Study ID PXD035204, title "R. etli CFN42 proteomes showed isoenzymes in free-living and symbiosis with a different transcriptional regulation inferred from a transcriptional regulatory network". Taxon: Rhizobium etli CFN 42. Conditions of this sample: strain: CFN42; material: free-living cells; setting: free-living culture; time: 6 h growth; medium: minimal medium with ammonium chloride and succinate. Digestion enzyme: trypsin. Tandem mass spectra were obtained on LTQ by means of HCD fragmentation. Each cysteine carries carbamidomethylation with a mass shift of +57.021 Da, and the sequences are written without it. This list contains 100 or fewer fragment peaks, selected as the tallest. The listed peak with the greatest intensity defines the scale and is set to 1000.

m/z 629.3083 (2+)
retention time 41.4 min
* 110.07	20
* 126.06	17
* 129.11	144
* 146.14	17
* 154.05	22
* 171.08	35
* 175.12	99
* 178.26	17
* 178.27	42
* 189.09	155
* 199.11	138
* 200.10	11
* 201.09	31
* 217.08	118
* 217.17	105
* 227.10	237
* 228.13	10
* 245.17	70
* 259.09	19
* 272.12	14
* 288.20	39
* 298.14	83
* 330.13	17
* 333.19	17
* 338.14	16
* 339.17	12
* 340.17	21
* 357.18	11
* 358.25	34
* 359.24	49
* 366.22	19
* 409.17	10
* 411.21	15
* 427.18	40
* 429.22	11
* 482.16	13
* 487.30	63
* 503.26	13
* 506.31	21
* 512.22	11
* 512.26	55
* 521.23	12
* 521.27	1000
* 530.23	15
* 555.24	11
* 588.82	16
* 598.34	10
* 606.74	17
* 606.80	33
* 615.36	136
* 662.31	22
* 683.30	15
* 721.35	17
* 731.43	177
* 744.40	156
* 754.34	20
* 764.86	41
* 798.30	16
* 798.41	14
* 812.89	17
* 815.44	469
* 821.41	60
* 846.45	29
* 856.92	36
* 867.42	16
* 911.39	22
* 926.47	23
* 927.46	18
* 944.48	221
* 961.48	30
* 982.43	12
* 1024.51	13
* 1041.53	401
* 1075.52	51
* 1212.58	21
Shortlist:
#1 SEPEAEQQAIR (firm, 99%)
Error: +1.9 ppm | Explained intensity: 72% | Bonds covered: 9 of 10 | Source protein: Cell division protein (ftsK1, Q2KDV9) | Species: Rhizobium etli | Order not shown by the fragments: S1-E2
Peak assignments:
* 521.27 = y9^2
* 815.44 = y7
* 1041.53 = y9
* 227.10 = EP internal
* 944.48 = y8
* 744.40 = y6
* 189.09 = a2
* 199.11 = EP-CO internal
* 615.36 = y5
* 217.08 = b2
* 175.12 = y1
* 298.14 = PEA internal
* 487.30 = y4
* 512.26 = y9-H2O^2
* 359.24 = y3
* 427.18 = EPEA internal
* 288.20 = y2
* 201.09 = EA internal
* 926.47 = y8-H2O
* 927.46 = y8-NH3
* 330.13 = EAE internal
* 683.30 = PEAEQQ internal
* 798.41 = y7-NH3
* 1024.51 = y9-NH3
* 555.24 = PEAEQ internal
* 200.10 = QA internal
* 598.34 = y5-NH3